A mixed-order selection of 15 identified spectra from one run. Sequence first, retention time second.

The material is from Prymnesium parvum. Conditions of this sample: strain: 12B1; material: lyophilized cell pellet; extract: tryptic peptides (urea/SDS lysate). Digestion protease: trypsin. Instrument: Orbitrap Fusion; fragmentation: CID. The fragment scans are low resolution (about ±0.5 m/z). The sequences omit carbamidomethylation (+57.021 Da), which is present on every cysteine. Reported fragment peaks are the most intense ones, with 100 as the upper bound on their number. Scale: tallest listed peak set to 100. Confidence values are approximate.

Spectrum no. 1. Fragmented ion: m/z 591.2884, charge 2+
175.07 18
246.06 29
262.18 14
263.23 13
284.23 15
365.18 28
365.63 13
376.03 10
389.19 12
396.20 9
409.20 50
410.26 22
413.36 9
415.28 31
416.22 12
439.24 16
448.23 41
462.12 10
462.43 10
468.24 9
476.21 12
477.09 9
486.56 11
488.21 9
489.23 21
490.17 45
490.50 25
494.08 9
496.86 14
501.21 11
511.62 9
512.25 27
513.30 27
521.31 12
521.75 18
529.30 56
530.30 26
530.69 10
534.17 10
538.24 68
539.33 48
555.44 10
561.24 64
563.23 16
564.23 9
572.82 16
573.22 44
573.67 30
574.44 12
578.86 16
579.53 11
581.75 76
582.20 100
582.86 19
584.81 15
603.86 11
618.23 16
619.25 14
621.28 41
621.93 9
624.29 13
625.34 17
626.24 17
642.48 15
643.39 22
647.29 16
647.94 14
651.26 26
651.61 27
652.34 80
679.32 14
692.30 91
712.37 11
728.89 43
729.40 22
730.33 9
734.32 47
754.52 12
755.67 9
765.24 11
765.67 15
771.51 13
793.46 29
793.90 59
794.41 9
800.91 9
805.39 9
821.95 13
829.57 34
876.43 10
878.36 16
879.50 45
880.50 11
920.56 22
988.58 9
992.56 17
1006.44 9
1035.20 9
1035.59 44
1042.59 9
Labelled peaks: [(582.20, "p-H2O++"), (692.30, "y(5)"), (561.24, "y(4)"), (734.32, "b(6)"), (490.17, "b(4)"), (1035.59, "b(8)"), (621.28, "b(5)"), (448.23, "y(3)"), (829.57, "y(6)"), (415.28, "y(6)++"), (262.18, "y(2)")]
What it could be:
  (pyro)-QQLHMLWDK [almost certain]
Recorded at 88.7 min

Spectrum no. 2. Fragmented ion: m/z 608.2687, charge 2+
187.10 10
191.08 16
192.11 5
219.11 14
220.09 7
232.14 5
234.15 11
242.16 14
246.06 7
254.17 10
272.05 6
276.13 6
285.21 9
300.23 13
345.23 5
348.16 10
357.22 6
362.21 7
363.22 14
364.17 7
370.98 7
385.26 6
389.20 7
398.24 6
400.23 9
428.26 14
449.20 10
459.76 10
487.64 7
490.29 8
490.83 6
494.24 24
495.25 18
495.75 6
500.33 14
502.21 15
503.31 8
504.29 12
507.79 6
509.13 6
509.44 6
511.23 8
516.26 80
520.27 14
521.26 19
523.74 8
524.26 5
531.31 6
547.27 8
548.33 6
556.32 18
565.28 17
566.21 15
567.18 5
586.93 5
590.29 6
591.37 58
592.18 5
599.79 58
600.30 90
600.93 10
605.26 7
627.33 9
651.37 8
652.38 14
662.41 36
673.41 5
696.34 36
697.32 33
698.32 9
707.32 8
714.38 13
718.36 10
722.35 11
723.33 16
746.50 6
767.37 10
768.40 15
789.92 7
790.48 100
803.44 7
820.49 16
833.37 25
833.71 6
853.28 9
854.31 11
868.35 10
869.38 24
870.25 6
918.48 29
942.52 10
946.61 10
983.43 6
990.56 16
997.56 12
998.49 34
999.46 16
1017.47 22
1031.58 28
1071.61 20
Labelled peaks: [(696.34, "y(6)"), (494.24, "y(4)"), (565.28, "y(5)"), (191.08, "a(2)"), (502.21, "b(5)-H2O"), (520.27, "b(5)"), (219.11, "b(2)"), (363.22, "y(3)"), (997.56, "y(9)"), (722.35, "b(7)"), (234.15, "y(2)"), (868.35, "y(8)"), (449.20, "b(4)"), (348.16, "b(3)"), (767.37, "y(7)"), (853.28, "b(8)"), (547.27, "y(5)-H2O"), (651.37, "b(6)"), (345.23, "y(3)-H2O")]
What it could be:
  AFETAMAMESK [almost certain]
Recorded at 59.7 min

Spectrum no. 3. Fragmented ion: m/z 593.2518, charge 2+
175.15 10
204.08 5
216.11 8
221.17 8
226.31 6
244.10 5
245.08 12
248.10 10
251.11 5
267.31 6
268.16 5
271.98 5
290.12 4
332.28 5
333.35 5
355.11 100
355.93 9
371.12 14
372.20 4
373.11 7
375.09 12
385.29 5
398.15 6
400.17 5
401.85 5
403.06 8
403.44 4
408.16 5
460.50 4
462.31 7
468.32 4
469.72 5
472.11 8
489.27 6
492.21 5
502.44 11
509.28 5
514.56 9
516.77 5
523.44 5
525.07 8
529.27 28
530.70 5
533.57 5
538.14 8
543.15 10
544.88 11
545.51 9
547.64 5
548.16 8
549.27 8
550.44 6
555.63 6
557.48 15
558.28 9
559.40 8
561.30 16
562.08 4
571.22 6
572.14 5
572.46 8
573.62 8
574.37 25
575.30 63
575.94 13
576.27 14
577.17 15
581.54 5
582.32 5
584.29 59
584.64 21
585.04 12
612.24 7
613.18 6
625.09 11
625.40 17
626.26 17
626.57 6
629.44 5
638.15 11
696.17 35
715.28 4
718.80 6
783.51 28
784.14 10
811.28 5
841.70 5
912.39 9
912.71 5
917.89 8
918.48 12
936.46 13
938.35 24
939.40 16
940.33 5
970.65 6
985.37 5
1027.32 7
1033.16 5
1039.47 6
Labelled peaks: [(584.29, "p-H2O++"), (696.17, "y(6)"), (783.51, "y(7)"), (625.40, "y(5)"), (561.30, "b(6)"), (375.09, "y(3) or a(4)"), (543.15, "b(6)-H2O"), (175.15, "y(1)"), (514.56, "y(9)++"), (912.39, "y(8)"), (538.14, "y(4)"), (385.29, "b(4)-H2O"), (811.28, "b(8)")]
What it could be:
  SADESASYEAR [almost certain]
Recorded at 20.1 min

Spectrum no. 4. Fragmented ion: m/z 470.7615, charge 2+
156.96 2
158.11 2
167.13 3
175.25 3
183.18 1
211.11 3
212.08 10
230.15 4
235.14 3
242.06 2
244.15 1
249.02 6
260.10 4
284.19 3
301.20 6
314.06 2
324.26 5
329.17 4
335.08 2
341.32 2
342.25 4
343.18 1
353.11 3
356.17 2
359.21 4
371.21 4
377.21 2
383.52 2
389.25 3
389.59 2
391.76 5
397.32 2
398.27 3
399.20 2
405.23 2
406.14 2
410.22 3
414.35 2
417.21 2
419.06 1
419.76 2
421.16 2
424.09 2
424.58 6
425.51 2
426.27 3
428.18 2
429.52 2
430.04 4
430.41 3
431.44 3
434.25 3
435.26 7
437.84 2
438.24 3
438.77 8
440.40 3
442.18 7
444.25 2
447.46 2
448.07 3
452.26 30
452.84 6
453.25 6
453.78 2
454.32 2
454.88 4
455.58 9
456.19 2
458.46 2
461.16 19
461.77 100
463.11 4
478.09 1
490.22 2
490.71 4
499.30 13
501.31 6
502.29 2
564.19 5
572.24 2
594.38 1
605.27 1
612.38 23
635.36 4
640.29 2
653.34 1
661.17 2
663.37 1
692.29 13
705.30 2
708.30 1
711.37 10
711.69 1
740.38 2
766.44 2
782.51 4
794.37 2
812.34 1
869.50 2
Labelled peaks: [(461.77, "p-H2O++"), (612.38, "y(5)"), (499.30, "y(4)"), (711.37, "y(6)"), (212.08, "b(3)-H2O"), (782.51, "y(7)"), (230.15, "b(3)"), (329.17, "b(4)"), (284.19, "y(2)"), (398.27, "y(3)")]
What it could be:
  ASAVLTNHK [almost certain]
Recorded at 4.0 min

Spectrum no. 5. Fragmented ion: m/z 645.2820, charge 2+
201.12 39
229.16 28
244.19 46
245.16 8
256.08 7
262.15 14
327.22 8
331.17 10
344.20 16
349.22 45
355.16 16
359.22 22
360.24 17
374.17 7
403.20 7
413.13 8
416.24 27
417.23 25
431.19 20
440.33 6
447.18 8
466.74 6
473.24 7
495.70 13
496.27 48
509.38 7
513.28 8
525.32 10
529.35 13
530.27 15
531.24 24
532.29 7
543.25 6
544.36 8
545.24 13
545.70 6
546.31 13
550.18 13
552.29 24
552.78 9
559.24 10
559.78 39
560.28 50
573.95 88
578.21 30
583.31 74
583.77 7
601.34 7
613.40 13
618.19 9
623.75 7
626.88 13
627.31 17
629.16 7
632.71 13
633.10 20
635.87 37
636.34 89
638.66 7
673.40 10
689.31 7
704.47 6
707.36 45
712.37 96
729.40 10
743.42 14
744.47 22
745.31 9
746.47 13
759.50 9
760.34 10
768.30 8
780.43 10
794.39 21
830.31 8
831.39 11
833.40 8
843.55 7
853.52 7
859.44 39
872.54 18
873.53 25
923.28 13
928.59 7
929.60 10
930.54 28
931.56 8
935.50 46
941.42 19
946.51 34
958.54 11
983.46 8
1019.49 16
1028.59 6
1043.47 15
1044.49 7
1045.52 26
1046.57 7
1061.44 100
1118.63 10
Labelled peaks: [(1061.44, "y(9)"), (712.37, "y(6)"), (636.34, "p-H2O++"), (583.31, "y(5)"), (560.28, "b(5)-H2O"), (496.27, "y(4)"), (244.19, "y(2)-H2O"), (707.36, "b(6)"), (349.22, "y(3)"), (859.44, "y(7)"), (201.12, "a(2)"), (946.51, "y(8)"), (578.21, "b(5)"), (229.16, "b(2)"), (531.24, "y(9)++"), (794.39, "b(7)"), (431.19, "b(4)"), (941.42, "b(8)"), (344.20, "b(3)"), (1043.47, "y(9)-H2O"), (262.15, "y(2)"), (331.17, "y(3)-H2O"), (413.13, "b(4)-H2O"), (403.20, "a(4)"), (689.31, "b(6)-H2O"), (928.59, "y(8)-H2O"), (1028.59, "b(9)")]
What it could be:
  DIDSFESFSSR [almost certain]
Recorded at 82.2 min

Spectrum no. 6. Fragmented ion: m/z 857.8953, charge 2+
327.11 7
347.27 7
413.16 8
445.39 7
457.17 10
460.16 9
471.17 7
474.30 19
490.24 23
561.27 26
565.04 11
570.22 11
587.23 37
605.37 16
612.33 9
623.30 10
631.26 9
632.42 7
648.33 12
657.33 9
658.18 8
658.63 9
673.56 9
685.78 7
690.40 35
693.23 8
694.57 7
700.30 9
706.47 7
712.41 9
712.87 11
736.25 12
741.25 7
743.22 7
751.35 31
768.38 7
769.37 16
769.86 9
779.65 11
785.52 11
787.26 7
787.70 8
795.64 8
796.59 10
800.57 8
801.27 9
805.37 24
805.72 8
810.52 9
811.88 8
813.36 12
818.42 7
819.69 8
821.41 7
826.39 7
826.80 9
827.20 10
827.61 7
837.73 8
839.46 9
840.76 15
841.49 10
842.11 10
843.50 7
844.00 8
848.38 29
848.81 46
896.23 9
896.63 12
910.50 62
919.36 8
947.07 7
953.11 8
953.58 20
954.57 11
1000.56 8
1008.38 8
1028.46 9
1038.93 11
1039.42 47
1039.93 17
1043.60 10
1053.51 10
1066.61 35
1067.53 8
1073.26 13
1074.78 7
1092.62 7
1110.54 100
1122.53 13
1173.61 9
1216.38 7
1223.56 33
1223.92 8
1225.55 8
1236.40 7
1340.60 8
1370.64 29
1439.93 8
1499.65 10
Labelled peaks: [(1110.54, "y(10)"), (910.50, "y(8)"), (1039.42, "y(9)"), (848.81, "p-H2O++"), (587.23, "b(6)-H2O"), (690.40, "y(6)"), (1223.56, "y(11)"), (1370.64, "y(12)"), (561.27, "y(5)"), (805.37, "b(8)"), (490.24, "y(4)"), (605.37, "b(6)"), (648.33, "a(7)"), (612.33, "y(11)++"), (1340.60, "b(13)"), (1225.55, "b(12)"), (327.11, "b(4)-H2O"), (1092.62, "y(10)-H2O"), (685.78, "y(12)++"), (787.26, "b(8)-H2O")]
What it could be:
  SEGAFLAEGYEADVTR [almost certain]
Recorded at 88.0 min

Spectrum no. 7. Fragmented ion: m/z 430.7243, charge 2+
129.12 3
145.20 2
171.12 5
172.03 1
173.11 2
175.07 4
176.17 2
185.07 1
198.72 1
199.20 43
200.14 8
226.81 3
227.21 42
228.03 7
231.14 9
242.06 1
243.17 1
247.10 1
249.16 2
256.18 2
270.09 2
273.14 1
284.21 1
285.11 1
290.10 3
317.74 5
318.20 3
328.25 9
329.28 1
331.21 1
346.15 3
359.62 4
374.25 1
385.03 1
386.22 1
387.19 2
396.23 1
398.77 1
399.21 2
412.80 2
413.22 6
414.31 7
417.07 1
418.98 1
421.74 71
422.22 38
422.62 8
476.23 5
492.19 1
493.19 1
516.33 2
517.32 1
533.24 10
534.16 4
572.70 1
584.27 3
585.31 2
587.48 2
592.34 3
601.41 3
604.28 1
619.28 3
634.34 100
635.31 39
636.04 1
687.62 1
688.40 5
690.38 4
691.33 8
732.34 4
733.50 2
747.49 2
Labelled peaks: [(634.34, "y(6)"), (421.74, "p-H2O++"), (199.20, "a(2)"), (227.21, "b(2)"), (635.31, "y(6) 13C"), (533.24, "y(5)"), (328.25, "b(3)"), (414.31, "a(5)"), (476.23, "y(4)"), (317.74, "y(6)++"), (534.16, "y(5) 13C"), (175.07, "y(1)"), (290.10, "y(2)")]
What it could be:
  LITGGEDR [almost certain]
Recorded at 19.3 min

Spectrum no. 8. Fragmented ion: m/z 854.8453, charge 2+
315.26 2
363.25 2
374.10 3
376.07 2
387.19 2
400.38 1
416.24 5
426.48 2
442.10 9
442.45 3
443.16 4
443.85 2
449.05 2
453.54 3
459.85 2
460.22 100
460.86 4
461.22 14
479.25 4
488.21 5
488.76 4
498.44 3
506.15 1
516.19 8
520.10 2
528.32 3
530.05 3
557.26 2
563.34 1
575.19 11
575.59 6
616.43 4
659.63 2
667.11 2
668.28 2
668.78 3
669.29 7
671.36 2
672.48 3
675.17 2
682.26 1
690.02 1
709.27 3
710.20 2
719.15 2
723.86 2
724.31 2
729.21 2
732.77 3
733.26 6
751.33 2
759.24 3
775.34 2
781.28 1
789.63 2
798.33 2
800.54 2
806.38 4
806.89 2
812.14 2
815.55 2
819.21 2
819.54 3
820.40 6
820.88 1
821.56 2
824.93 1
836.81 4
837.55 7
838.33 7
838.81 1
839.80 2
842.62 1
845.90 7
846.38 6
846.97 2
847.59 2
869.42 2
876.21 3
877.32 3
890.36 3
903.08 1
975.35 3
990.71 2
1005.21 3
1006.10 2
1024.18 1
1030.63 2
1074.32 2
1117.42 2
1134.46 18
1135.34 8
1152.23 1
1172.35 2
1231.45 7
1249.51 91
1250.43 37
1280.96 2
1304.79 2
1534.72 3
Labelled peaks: [(460.22, "y(4)"), (1249.51, "b(11)"), (1250.43, "b(11) 13C"), (1134.46, "b(10)"), (575.19, "y(5)"), (442.10, "y(4)-H2O"), (1135.34, "b(10) 13C"), (845.90, "p-H2O++"), (488.21, "y(8)++"), (530.05, "b(5)-H2O"), (374.10, "b(3)"), (975.35, "y(8)"), (1534.72, "b(14)"), (557.26, "y(5)-H2O")]
What it could be:
  (ac)-SDESSADERDDPTSR [almost certain]
Recorded at 25.9 min

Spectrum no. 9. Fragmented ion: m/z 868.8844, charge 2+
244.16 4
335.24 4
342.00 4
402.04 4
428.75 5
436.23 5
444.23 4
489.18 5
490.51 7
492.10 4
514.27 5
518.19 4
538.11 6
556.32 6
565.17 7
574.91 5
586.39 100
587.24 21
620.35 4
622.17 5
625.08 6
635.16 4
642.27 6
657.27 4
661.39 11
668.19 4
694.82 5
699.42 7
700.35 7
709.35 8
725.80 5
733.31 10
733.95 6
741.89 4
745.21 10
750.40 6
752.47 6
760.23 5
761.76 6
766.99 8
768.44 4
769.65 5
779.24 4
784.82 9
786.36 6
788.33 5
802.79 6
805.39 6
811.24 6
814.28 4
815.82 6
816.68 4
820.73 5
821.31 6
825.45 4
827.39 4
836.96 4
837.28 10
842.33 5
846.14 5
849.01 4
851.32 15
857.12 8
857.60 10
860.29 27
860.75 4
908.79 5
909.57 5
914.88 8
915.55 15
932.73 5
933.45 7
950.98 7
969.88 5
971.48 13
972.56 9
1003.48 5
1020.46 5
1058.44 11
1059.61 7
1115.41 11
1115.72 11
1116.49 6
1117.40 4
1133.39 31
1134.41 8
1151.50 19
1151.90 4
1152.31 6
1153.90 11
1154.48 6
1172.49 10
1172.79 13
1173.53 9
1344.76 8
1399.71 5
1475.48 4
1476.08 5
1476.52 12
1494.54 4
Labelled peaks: [(586.39, "y(6)"), (1133.39, "b(14)-H2O"), (587.24, "y(6) 13C"), (1151.50, "b(14)"), (971.48, "y(11)"), (1172.79, "y(14)"), (661.39, "b(8)-H2O"), (1115.72, "y(13)"), (1058.44, "y(12)"), (857.60, "y(9)"), (972.56, "y(11) 13C"), (1134.41, "b(14)-H2O 13C"), (1344.76, "y(16)"), (933.45, "b(12)-H2O"), (699.42, "y(7)"), (1059.61, "y(12) 13C"), (565.17, "b(6)"), (805.39, "b(10)-H2O"), (786.36, "y(8)"), (622.17, "b(7)"), (489.18, "y(5)"), (1020.46, "b(13)-H2O"), (244.16, "y(2)"), (768.44, "y(8)-H2O")]
What it could be:
  YGGDGDGGSGGASLPSSAPK [almost certain]
Recorded at 45.2 min

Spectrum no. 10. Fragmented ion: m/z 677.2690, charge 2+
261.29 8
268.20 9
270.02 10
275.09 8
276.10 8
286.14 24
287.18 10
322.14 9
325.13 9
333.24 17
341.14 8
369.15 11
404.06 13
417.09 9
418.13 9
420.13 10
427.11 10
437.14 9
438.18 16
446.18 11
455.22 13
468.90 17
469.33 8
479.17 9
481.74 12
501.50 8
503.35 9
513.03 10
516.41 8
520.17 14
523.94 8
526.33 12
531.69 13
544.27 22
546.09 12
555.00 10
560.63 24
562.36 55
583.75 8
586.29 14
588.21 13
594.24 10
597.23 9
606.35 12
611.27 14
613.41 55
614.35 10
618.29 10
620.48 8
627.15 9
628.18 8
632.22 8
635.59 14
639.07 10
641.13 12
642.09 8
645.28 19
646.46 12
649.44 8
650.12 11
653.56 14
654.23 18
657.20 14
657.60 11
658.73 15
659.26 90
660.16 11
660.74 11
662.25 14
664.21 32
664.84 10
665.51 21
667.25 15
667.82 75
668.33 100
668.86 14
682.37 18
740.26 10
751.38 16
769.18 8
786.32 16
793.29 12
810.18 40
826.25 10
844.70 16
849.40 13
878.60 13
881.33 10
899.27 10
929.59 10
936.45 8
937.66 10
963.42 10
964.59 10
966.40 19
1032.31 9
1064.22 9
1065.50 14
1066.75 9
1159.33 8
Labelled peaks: [(668.33, "p-H2O++"), (810.18, "y(7)"), (664.21, "y(5)-H2O"), (544.27, "b(5)"), (654.23, "b(7)-H2O"), (682.37, "y(5)"), (786.32, "b(8)"), (455.22, "b(4)-H2O"), (526.33, "b(5)-H2O"), (899.27, "b(9)-H2O"), (881.33, "y(8)"), (437.14, "y(3)"), (322.14, "y(2)"), (1032.31, "b(10)"), (769.18, "b(8)-NH3"), (516.41, "a(5)")]
What it could be:
  EDDLAGANMDM(ox)R [almost certain]
Recorded at 44.5 min

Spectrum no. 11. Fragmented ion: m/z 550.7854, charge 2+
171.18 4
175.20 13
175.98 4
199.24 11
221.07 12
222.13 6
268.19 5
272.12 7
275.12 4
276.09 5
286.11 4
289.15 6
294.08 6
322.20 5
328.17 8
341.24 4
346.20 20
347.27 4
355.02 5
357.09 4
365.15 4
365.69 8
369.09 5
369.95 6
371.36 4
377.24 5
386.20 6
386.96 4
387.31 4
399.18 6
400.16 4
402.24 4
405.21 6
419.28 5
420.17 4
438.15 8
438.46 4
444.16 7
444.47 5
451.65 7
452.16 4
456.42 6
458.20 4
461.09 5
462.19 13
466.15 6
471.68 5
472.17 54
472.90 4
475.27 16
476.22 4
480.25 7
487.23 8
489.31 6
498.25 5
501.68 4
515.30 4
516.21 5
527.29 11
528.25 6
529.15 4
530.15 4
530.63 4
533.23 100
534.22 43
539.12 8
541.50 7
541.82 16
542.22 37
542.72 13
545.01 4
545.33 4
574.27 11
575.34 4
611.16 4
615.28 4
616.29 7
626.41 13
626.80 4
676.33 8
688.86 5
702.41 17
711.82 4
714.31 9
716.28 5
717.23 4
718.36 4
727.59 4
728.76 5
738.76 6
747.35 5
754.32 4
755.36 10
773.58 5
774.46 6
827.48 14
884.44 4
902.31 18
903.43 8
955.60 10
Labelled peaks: [(542.22, "p-H2O++"), (346.20, "y(4)"), (902.31, "y(10)"), (702.41, "y(8)"), (475.27, "y(5)"), (626.41, "b(7)"), (175.20, "y(1)"), (527.29, "b(6)"), (199.24, "b(2)"), (574.27, "y(6)"), (755.36, "b(8)"), (438.15, "b(5)-H2O"), (328.17, "b(3)"), (903.43, "y(10) 13C"), (272.12, "y(3)-NH3"), (399.18, "b(4)"), (289.15, "y(3)"), (575.34, "y(6) 13C"), (884.44, "y(10)-H2O"), (171.18, "a(2)"), (476.22, "y(5) 13C"), (458.20, "y(5)-NH3")]
What it could be:
  VVEAGAVEGGGR [almost certain]
Recorded at 26.1 min

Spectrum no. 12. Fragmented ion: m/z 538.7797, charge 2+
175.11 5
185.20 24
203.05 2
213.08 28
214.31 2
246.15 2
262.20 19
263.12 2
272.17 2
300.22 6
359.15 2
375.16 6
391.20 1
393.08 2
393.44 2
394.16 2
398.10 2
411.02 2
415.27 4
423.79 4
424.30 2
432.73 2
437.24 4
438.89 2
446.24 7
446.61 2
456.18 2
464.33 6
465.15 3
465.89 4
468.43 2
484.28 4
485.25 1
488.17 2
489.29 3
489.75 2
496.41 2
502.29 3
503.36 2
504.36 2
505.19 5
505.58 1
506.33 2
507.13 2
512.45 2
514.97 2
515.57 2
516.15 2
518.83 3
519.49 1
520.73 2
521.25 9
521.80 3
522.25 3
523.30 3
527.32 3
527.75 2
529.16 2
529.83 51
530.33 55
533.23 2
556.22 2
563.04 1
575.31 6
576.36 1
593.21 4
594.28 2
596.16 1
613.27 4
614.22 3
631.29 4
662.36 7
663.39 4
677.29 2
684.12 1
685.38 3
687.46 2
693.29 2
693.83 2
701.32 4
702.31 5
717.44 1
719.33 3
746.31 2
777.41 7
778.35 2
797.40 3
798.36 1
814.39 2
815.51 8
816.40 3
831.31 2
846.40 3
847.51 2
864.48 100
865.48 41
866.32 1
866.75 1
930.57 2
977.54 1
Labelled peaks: [(864.48, "y(8)"), (529.83, "p-H2O++"), (865.48, "y(8) 13C"), (213.08, "b(2)"), (185.20, "a(2)"), (262.20, "y(2)"), (815.51, "b(8)"), (446.24, "y(4)"), (777.41, "y(7)"), (662.36, "y(6)"), (375.16, "y(3)"), (575.31, "y(5)"), (300.22, "b(3)"), (702.31, "b(7)"), (175.11, "y(1)"), (484.28, "b(5)-H2O"), (613.27, "b(6)-H2O"), (631.29, "b(6)"), (415.27, "b(4)"), (502.29, "b(5)"), (846.40, "y(8)-H2O"), (816.40, "b(8) 13C"), (797.40, "b(8)-H2O"), (272.17, "a(3)"), (847.51, "y(8)-H2O 13C"), (778.35, "y(7) 13C"), (576.36, "y(5) 13C"), (798.36, "b(8)-H2O 13C"), (485.25, "b(5)-H2O 13C")]
What it could be:
  VLSDSEAISR [almost certain]
Recorded at 36.6 min

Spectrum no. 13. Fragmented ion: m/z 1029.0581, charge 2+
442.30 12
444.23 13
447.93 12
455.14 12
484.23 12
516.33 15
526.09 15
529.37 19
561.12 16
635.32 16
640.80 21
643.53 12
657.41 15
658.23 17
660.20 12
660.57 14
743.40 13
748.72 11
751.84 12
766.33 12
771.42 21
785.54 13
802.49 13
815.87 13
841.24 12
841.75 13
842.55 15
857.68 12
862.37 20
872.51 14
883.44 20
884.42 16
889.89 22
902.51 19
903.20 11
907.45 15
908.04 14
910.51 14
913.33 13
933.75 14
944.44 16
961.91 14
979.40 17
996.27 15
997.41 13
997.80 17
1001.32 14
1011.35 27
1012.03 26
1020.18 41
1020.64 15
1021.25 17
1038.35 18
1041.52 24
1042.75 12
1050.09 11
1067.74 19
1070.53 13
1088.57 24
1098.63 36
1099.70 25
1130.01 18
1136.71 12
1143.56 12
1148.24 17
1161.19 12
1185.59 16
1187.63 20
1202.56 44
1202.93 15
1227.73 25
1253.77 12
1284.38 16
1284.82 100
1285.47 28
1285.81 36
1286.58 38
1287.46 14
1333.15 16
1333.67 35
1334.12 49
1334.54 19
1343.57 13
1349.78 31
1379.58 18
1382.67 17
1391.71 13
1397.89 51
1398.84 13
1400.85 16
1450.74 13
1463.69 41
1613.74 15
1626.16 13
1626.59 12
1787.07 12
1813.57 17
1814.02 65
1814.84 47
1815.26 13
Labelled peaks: [(1284.82, "y(12)"), (1814.02, "b(17)"), (1397.89, "y(13)"), (1814.84, "b(17) 13C"), (1020.18, "p-H2O++"), (1286.58, "b(12)"), (1098.63, "y(10)"), (1227.73, "y(11)"), (1099.70, "y(10) 13C"), (1041.52, "y(9)"), (771.42, "y(7)"), (657.41, "y(6)-NH3"), (1613.74, "b(15)"), (660.57, "b(6)"), (910.51, "y(8)-NH3"), (1287.46, "b(12) 13C"), (444.23, "y(4)"), (802.49, "a(8)"), (1398.84, "y(13) 13C")]
What it could be:
  LSNVFVIGEGNRPMVSLPK [almost certain]
Recorded at 93.1 min

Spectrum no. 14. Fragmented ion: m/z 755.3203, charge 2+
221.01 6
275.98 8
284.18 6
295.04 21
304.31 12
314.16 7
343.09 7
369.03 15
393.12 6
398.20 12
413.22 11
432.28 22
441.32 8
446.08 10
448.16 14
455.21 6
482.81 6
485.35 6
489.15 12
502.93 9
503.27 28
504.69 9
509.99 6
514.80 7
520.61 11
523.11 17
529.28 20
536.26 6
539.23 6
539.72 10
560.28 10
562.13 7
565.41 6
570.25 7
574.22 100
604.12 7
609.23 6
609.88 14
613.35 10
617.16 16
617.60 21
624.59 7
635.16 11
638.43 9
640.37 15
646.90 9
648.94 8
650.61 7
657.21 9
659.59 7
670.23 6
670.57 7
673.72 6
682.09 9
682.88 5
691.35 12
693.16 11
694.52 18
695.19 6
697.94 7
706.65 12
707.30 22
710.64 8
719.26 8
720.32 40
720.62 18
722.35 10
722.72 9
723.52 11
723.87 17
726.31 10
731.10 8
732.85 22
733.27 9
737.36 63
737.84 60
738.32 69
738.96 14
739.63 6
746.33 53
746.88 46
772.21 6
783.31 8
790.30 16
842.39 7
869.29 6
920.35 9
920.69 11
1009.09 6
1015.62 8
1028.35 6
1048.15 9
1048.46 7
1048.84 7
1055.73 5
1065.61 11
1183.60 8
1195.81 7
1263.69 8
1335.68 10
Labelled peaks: [(746.33, "p-H2O++"), (720.32, "y(7)"), (432.28, "y(4)"), (790.30, "b(8)"), (691.35, "y(13)++"), (304.31, "y(2)"), (489.15, "y(5)"), (920.69, "y(9)"), (1335.68, "b(14)"), (560.28, "y(6)"), (1048.46, "y(10)"), (562.13, "a(6)")]
What it could be:
  AGGEM(ox)QSICAGGAER [almost certain]
Recorded at 27.2 min

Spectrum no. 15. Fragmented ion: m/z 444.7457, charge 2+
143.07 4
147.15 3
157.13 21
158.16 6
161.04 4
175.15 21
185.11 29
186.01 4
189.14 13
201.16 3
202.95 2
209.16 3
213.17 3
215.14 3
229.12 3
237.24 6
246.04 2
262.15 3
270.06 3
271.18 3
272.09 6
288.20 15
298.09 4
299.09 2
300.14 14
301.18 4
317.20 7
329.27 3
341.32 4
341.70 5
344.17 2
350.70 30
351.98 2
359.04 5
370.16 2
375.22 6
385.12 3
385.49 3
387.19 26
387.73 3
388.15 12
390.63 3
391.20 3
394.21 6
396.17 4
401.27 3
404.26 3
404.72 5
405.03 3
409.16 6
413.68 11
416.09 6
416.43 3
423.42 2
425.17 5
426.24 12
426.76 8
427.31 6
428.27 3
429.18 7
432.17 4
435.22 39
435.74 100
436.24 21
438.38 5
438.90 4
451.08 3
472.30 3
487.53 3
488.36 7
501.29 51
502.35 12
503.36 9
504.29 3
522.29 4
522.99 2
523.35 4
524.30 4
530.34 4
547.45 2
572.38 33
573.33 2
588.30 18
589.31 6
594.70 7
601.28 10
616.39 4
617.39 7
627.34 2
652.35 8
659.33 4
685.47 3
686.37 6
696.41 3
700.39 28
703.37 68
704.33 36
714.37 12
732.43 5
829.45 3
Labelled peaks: [(435.74, "p-H2O++"), (501.29, "y(4)"), (572.38, "y(5)"), (350.70, "y(6)++"), (700.39, "y(6)"), (387.19, "y(3)"), (157.13, "y(1)-H2O"), (175.15, "y(1)"), (288.20, "y(2)"), (300.14, "b(3)-NH3"), (189.14, "b(2)"), (502.35, "y(4) 13C"), (714.37, "b(7)"), (601.28, "b(6)"), (317.20, "b(3)"), (161.04, "a(2)"), (696.41, "b(7)-H2O")]
What it could be:
  TSQANVLR [almost certain]
Recorded at 19.1 min